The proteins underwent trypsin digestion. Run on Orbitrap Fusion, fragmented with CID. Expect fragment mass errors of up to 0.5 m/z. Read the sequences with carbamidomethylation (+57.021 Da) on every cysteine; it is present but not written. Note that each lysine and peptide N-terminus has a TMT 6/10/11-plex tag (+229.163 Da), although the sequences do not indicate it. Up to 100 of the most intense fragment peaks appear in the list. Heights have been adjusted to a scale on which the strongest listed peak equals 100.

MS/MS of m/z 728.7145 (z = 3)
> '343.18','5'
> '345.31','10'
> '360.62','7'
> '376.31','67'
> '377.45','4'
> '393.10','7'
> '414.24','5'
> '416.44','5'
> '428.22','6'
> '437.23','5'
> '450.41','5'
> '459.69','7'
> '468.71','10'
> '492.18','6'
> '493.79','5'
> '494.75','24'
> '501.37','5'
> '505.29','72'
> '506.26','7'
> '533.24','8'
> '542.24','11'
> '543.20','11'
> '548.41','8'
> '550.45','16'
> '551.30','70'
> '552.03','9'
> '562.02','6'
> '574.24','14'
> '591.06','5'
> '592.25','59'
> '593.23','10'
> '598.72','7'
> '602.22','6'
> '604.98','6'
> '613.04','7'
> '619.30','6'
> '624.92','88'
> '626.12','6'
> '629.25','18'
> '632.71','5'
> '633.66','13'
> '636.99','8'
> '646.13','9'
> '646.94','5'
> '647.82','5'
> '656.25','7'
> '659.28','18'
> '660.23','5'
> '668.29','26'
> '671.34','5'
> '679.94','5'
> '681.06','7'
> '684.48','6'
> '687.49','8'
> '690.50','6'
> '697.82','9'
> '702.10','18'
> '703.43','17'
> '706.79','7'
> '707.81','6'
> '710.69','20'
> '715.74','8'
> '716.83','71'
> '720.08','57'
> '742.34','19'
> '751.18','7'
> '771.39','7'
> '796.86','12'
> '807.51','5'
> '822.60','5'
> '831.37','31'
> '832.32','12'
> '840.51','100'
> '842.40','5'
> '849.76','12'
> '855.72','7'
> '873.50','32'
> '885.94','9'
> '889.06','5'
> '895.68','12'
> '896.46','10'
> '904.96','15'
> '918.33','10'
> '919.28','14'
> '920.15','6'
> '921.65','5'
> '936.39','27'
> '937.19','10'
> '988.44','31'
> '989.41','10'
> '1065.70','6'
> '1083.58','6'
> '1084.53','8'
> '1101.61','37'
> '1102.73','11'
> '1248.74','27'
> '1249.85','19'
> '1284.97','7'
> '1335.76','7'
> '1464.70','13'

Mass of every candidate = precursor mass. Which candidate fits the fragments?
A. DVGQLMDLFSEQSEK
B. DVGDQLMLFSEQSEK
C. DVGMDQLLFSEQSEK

A, namely DVGQLMDLFSEQSEK.

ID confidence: 99%
Labelled peaks: y4++ 360.62, y1+ 376.31, y1+ iso1 377.45, y6++ 468.71, b7++ 494.75, b3+ 501.37, y2+ 505.29, y2+ iso1 506.26, y7++ or b8-H2O++ 542.24, b8++ 551.30, y3-H2O+ 574.24, y3+ 592.25, y3+ iso1 593.23, y8++ 598.72, b9++ 624.92, b4+ 629.25, y9++ 656.25, b10-H2O++ 659.28, b10++ 668.29, y4-NH3+ 703.43, b5+ 742.34, b12++ 796.86, b13-H2O++ or y5-H2O+ 831.37, b13++ 840.51, y12++ 842.40, b6+ 873.50, b14++ 904.96, y6-H2O+ 918.33, y6+ 936.39, y6+ iso1 937.19, b7+ 988.44, b7+ iso1 989.41, b8-NH3+ 1084.53, b8+ 1101.61, b8+ iso1 1102.73, b9+ 1248.74, b9+ iso1 1249.85, b10+ 1335.76, b11+ 1464.70